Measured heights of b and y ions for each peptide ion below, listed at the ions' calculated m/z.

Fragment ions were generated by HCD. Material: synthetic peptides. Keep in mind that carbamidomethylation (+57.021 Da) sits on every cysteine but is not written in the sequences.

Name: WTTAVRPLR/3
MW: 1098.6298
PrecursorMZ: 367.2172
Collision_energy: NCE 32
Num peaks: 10
175.119 30 y1
193.132 1 y3²⁺
271.182 5 y4²⁺
288.203 2 y2
320.716 9 y5²⁺
356.235 28 y6²⁺
385.256 34 y3
406.759 51 y7²⁺
457.283 100 y8²⁺
711.462 5 y6

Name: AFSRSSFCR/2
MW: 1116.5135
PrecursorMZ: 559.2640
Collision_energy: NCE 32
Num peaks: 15
175.119 90 y1
219.113 49 b2
306.145 10 b3
335.150 12 y2
406.695 10 y6²⁺
450.211 24 y7²⁺
462.246 22 b4
482.218 11 y3
523.745 8 y8²⁺
549.278 10 b5
569.250 32 y4
636.310 15 b6
656.282 100 y5
783.378 51 b7
943.409 36 b8

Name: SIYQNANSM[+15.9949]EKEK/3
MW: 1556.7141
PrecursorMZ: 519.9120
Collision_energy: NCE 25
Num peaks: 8
201.123 13 b2
364.187 1 b3
476.724 1 y8²⁺
533.745 6 y9²⁺
597.775 9 y10²⁺
679.306 100 y11²⁺
735.848 1 y12²⁺
1066.483 3 y9

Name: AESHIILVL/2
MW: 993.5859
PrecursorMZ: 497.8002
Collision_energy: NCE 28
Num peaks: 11
132.102 65 y1
201.087 2 b2
231.170 27 y2
326.177 3 b6²⁺
382.719 6 b7²⁺
425.178 10 b4
432.253 1 b8²⁺
538.262 29 b5
651.346 57 b6
764.430 100 b7
863.499 29 b8